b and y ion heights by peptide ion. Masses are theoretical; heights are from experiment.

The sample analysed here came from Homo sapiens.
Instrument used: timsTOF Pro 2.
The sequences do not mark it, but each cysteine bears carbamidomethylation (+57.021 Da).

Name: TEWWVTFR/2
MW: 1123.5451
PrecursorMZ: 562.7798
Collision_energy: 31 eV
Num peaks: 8
231.098 23 b2
322.187 21 y2
417.177 100 b3
423.235 91 y3
522.303 88 y4
708.383 100 y5
894.462 57 y6
1023.505 54 y7

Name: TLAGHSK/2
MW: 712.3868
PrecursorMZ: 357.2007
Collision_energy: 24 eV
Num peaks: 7
215.139 22 b2
234.145 18 y2
371.204 32 y3
428.225 40 y4
499.262 100 y5
567.289 46 b6
612.346 49 y6

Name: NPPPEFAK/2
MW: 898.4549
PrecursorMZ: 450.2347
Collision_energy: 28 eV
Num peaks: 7
218.150 27 y2
309.156 32 b3
365.218 46 y3
494.261 14 y4
591.314 100 y5
688.366 73 y6
785.419 11 y7

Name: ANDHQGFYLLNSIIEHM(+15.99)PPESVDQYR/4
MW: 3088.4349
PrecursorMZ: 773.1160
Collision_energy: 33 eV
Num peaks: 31
438.173 29 b4
448.709 83 y7++
466.241 44 y3
467.196 76 b8++
523.738 56 b9++
545.762 36 y9++
566.232 16 b5
580.280 66 b10++
581.268 52 y4
619.280 100 y10++
623.253 34 b6
637.302 60 b11++
680.336 29 y5
680.818 64 b12++
687.809 44 y11++
752.330 30 y12++
767.368 29 y6
770.322 44 b7
808.872 45 y13++
865.414 62 y14++
896.411 76 y7
908.930 69 y15++
933.385 38 b8
965.952 55 y16++
993.464 52 y8
1000.470 16 b17++
1022.494 14 y17++
1046.469 15 b9
1090.516 14 y9
1160.568 12 y19++
1205.560 49 b21++

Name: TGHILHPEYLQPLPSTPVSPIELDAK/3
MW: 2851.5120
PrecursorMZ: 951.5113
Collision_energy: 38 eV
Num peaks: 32
296.135 31 b3
378.711 28 b7++
409.219 27 b4
446.261 9 y4
522.303 33 b5
524.764 98 b9++
534.800 34 y10++
581.306 33 b10++
585.324 39 y11++
645.336 75 b11++
659.362 51 b6
677.367 100 y13++
693.862 89 b12++
750.404 79 b13++
782.435 63 y15++
785.440 8 y7
798.930 35 b14++
842.446 22 b15++
846.464 16 y16++
872.472 7 y8
885.458 27 b8
892.970 37 b16++
903.006 15 y17++
941.497 7 b17++
1034.547 27 b19++
1068.594 14 y10
1161.605 19 b10
1169.641 17 y11
1256.673 7 y12
1289.664 8 b11
1353.711 30 b25++
1353.726 31 y13

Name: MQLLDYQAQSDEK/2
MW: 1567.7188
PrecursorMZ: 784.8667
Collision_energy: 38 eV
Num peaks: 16
260.106 44 b2
276.155 19 y2
373.190 50 b3
391.182 44 y3
478.214 52 y4
486.274 22 b4
601.301 12 b5
606.273 20 y5
677.310 100 y6
764.365 27 b6
805.369 33 y7
892.423 38 b7
968.432 49 y8
1083.459 42 y9
1196.543 18 y10
1309.627 21 y11

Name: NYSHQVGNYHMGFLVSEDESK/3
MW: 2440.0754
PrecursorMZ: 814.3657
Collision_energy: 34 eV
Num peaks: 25
234.145 64 y2
363.187 100 y3
502.204 28 b4
600.763 54 b10++
607.257 35 y5
630.263 59 b5
666.283 66 b11++
694.289 28 y6
729.331 25 b6
768.328 65 b13++
786.353 53 b7
793.357 34 y7
824.870 58 b14++
828.372 63 y14++
874.404 60 b15++
906.417 13 y16++
906.441 41 y8
970.446 64 y17++
982.441 28 b17++
1038.976 12 y18++
1039.955 12 b18++
1063.459 28 b9
1104.476 31 b19++
1110.531 40 y10
1147.992 27 b20++

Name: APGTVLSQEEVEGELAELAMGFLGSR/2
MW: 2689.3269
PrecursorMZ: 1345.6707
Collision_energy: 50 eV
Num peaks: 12
262.151 54 y2
319.172 19 y3
327.166 95 b4
432.257 59 y4
539.319 61 b6
636.346 47 y6
767.387 20 y7
838.424 19 y8
883.452 17 b9
951.508 41 y9
1080.551 36 y10
1240.606 100 b12

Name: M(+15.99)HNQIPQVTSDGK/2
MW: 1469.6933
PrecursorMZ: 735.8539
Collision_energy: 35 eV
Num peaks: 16
285.102 31 b2
319.161 16 y3
399.145 57 b3
406.193 63 y4
507.241 56 y5
527.203 85 b4
606.309 47 y6
640.287 100 b5
737.340 74 b6
831.421 81 y8
865.398 16 b7
944.505 78 y9
964.467 16 b8
1065.515 32 b9
1072.563 32 y10
1186.606 59 y11

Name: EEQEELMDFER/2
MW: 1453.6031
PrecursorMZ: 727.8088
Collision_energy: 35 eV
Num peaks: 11
259.092 10 b2
387.151 35 b3
451.230 33 y3
516.194 25 b4
566.257 100 y4
645.236 43 b5
697.297 76 y5
758.320 9 b6
810.381 19 y6
939.424 19 y7
1068.467 46 y8

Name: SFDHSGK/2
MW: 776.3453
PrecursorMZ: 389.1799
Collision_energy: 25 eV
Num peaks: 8
291.166 100 y3
350.135 52 b3
428.225 74 y4
487.194 20 b4
543.252 92 y5
574.226 53 b5
631.247 28 b6
690.321 44 y6

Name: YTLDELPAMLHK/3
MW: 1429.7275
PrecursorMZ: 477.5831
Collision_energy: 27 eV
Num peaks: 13
265.118 68 b2
284.172 57 y2
348.697 43 y6++
378.202 71 b3
397.256 61 y3
493.229 29 b4
527.273 68 y9++
528.296 52 y4
599.333 49 y5
622.272 32 b5
696.386 100 y6
809.470 44 y7
1053.540 28 y9

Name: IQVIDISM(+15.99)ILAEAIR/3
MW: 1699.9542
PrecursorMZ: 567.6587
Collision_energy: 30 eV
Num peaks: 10
242.150 72 b2
359.240 26 y3
488.283 100 y4
559.320 81 y5
569.329 19 b5
672.404 77 y6
682.413 70 b6
769.445 18 b7
785.488 23 y7
1019.555 46 y9